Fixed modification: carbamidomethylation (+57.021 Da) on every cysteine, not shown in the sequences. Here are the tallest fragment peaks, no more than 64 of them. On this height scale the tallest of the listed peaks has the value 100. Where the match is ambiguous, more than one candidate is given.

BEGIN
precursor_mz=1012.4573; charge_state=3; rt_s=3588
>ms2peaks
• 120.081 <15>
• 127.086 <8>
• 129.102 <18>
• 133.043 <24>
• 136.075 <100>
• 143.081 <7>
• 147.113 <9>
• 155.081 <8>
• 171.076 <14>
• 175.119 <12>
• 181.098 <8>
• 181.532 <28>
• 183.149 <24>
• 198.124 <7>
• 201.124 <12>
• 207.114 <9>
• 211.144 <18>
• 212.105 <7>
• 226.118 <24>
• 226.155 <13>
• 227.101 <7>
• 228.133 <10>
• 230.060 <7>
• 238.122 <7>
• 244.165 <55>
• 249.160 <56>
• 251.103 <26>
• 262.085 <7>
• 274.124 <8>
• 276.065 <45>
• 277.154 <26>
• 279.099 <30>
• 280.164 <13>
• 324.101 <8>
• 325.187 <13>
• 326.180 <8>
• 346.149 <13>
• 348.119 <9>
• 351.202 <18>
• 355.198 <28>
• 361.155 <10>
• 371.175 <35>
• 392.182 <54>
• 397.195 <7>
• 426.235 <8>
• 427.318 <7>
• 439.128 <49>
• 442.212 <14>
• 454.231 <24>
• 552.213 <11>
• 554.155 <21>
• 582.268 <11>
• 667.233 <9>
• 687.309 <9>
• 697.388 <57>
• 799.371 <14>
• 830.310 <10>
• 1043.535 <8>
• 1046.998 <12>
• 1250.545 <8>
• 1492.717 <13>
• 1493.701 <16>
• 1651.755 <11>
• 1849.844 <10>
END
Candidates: {"LYDYCDIPLCASASSFECGKPQVEPK selected as M+1": "45%"}
Measured neutral mass: 3034.350 Da (M+1 peak)
Explained peaks: immonium F (120.081), y1-H2O (129.102), immonium C(cam) (133.043), immonium Y (136.075), y1 (147.113), y2-H2O (226.155), y2 (244.165), a2 (249.160), b2 (277.154), internal PQV (325.187), y3-H2O (355.198), internal PLC (371.175), b3 (392.182), internal DYC (439.128), internal PLCA (442.212), internal PQVE (454.231), internal YCDI (552.213), internal DYCD (554.155), y6 (697.388), b6 (830.310), y13 (1492.717)

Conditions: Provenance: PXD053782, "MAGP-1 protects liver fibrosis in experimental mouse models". Organism: Mus musculus. Sample conditions: material: liver extracellular matrix scaffold; genotype: wild type (Mfap2+/+ littermate); treatment: carbon tetrachloride (CCl4) injection; time: 8 weeks of CCl4; extract: decellularized insoluble matrix, in-solution digest. Digestion protease: trypsin. The spectra come from LTQ Orbitrap Elite, and fragmentation was by HCD.